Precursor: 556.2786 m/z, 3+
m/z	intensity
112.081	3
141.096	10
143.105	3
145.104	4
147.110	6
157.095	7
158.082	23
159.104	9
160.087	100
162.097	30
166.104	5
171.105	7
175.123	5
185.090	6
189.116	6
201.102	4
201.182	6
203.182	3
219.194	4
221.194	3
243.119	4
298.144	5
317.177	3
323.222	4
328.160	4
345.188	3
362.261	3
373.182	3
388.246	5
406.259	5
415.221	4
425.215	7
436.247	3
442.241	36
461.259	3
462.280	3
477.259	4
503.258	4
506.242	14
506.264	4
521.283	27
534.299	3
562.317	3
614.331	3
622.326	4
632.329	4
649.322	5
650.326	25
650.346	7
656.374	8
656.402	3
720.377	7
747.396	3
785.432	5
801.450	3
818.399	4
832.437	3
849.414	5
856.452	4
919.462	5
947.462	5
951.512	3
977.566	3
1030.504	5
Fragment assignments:
y4-CH4SO: 442.24
b2: 521.28
b3: 650.33
y4: 506.24
y6-CH4SO: 656.37
y7(2+): 425.22
y6: 720.38
b7-H2O: 1030.50
y7: 849.41
b1: 406.26
a6: 919.46
b6: 947.46
b3-H2O: 632.33
internal AETL: 415.22
a3: 622.33
y8-CH4SO: 856.45
y3-CH4SO: 345.19
b4: 747.40
Leading candidate: (itraq8)-TDEPAETLPSM(ox)R
How sure: 0.99
Theoretical neutral mass: 1665.8187 Da
Intensity explained: 33%
Bond coverage: 7 of 11
Organism: Mus musculus
Measured neutral mass: 1665.814 Da

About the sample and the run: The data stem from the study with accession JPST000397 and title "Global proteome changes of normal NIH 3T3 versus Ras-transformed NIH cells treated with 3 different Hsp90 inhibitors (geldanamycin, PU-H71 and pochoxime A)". In terms of species, the sample is from Mus musculus. Proteins were cut into peptides with trypsin. Which instrument? TripleTOF 5600.